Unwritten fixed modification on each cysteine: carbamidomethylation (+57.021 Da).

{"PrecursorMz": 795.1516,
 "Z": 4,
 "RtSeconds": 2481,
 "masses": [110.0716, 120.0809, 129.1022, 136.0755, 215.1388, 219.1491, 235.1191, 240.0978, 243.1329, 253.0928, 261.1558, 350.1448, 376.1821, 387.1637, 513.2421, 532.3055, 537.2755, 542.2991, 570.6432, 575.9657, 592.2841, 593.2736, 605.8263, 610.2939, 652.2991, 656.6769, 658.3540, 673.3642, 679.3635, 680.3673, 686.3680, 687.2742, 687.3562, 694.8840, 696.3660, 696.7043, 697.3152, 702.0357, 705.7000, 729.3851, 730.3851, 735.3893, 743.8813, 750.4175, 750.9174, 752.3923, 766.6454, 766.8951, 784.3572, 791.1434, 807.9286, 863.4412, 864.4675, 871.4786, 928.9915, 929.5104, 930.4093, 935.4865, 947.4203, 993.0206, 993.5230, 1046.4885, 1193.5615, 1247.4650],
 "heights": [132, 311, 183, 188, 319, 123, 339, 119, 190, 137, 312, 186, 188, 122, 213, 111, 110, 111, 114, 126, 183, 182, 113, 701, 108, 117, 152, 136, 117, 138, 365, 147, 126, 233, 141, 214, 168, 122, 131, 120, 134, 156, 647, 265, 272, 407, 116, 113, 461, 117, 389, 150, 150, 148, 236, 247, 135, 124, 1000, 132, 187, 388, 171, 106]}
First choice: DTRGIFRVHQFEKIEQFVYSSPHDNK
Conf.: very high
Alternatives: none close
Mods: none
Cleavages seen: 14 of 25
Protein's organism: Homo sapiens
Precursor neutral mass: 3176.577 Da
What each peak is: {"y2": 261.16, "y3": 376.18, "y4": 513.24, "y5": 610.29, "y7": 784.36, "y8": 947.42, "y9": 1046.49, "y10": 1193.56, "b10 2+": 605.83, "b11 2+": 679.36, "b12 2+": 743.88, "b13 2+": 807.93, "b14 2+": 864.47, "b15 2+": 928.99, "b16 2+": 993.02, "y1-H2O": 129.10, "y5-H2O": 592.28, "y5-NH3": 593.27, "int(IE-CO)": 215.14, "int(PH)": 235.12, "int(IE)": 243.13, "int(HD)": 253.09, "int(PHD)": 350.14, "imm H": 110.07, "imm F": 120.08, "imm Y": 136.08, "b16 2+ iso1": 993.52}

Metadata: Sample origin: Homo sapiens. The proteins were cleaved with trypsin. Ions fragmented via HCD.